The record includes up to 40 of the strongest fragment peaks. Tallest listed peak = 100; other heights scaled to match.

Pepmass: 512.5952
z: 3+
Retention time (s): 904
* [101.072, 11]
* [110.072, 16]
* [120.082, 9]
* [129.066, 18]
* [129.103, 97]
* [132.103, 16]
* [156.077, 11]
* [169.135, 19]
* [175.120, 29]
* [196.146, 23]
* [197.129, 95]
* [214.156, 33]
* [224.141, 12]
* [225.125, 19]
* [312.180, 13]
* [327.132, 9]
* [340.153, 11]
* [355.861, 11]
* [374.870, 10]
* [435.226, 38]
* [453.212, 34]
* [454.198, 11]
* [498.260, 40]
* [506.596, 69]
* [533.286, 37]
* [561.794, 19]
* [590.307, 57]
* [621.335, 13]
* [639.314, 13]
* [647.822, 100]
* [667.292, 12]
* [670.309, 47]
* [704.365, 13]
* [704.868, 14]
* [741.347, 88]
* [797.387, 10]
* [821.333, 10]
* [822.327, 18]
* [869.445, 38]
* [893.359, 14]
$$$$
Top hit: QIDGGPVKAGDWHR (fairly high)
PTMs: none
Molecular formula: C67H102N22O20
Theoretical neutral mass: 1534.7641 Da
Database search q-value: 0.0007
Source protein: HepT-like domain-containing protein (SAMN02745219_02782, A0A1M6K3R2)
Measured neutral mass: 1534.764 Da
Ions assigned: a1+ (101.072); Imm-H (110.072); AG internal (129.066); PV-CO internal (169.135); y1+ (175.120); PV internal (197.129); a2+ (214.156); b2-H2O+ (224.141); b2-NH3+ (225.125); y2+ (312.180); DGGP internal (327.132); b3-NH3+ (340.153); y7++ (435.226); b5-H2O+ (453.212); b5-NH3+ (454.198); y3+ (498.260); p-H2O+++ (506.596); y9++ (533.286); y10++ (561.794); y11++ (590.307); y12-NH3++ (639.314); y12++ (647.822); y5+ (670.309); y13++ (704.365); y13++ isotope (704.868); y6+ (741.347); y7+ (869.445)

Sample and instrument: Sample species: Desulfofundulus sp. TPOSR. Recorded for this sample: strain: TPOSR (DSM 110707); genome: GCF_011393055.1; material: cells; treatment: methanol (20 mM) as electron donor; time: mid-exponential phase. The protein sample was treated with trypsin for digestion. Recorded with HCD fragmentation (instrument: Orbitrap Exploris 480).